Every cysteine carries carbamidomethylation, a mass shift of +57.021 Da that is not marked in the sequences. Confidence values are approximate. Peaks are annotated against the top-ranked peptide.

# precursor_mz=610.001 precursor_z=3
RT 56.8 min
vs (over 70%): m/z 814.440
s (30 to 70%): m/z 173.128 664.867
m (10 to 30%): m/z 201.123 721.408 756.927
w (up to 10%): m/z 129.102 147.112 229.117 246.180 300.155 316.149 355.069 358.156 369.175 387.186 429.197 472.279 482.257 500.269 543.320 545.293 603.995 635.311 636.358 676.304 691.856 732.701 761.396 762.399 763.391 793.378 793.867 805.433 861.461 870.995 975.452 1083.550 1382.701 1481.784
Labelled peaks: {"147.112": "y1", "246.180": "y2", "543.320": "y9^2", "636.358": "y10^2", "664.867": "y11^2", "721.408": "y12^2", "756.927": "y13^2", "814.440": "y14^2", "201.123": "b2", "316.149": "b3", "387.186": "b4", "500.269": "b5", "129.102": "y1-H2O", "805.433": "y14-H2O^2", "369.175": "b4-H2O", "482.257": "b5-H2O", "173.128": "a2", "603.995": "p-H2O^3", "229.117": "int(LD)", "300.155": "int(LDA)"}
Proposed peptide: SLDALGWEERQLALVK
Confidence: high
Modified residues: none; Formula: C82H134N22O25; Theoretical neutral mass: 1826.9890 Da; Matched intensity: 90%; Backbone bonds with an ion: 8 of 15; Protein: 4'-phosphopantetheine phosphatase (PANK4, Q9NVE7); Location: 544-559; Organism: Homo sapiens; Measured neutral mass: 1826.981 Da

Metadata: The sample was obtained from Homo sapiens. The digestion used trypsin. Peptides were fragmented with HCD.